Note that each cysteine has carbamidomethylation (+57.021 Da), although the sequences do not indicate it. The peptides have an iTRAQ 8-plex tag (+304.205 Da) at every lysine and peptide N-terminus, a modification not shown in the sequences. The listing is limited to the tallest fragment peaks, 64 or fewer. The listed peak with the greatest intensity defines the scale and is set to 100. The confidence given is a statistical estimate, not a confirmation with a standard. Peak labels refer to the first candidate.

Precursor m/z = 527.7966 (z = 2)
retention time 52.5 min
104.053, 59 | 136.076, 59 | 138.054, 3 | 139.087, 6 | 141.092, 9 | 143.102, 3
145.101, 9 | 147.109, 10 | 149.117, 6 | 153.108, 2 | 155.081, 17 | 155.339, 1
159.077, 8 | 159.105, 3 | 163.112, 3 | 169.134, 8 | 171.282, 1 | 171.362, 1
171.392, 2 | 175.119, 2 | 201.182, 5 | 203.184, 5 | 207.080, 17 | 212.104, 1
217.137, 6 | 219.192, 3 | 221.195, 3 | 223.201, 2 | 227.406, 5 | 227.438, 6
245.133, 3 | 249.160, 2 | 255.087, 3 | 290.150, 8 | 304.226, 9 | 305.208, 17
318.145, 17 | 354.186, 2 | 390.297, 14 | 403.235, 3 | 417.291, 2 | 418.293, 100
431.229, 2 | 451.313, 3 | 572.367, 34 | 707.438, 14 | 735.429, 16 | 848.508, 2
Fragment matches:
104.053	imm. M
136.076	imm. Y
155.081	int(PG)
207.080	y2
305.208	cleaved tag
318.145	int(PGY)
390.297	a1
418.293	b1
431.229	int(PGYL)
572.367	b3
707.438	a4
735.429	b4
848.508	b5
Suggested sequence: LPGYLMG
Posterior probability: 75%
Neutral mass: 1053.579 Da

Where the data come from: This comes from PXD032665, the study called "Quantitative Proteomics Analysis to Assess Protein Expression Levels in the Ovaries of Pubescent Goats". The sample was obtained from Capra hircus. Sample conditions: strain: Anhui white goat; material: ovary; itraq mix: prepubertal and pubertal ovaries. Digestion of the proteins employed trypsin. The data come from Q Exactive HF.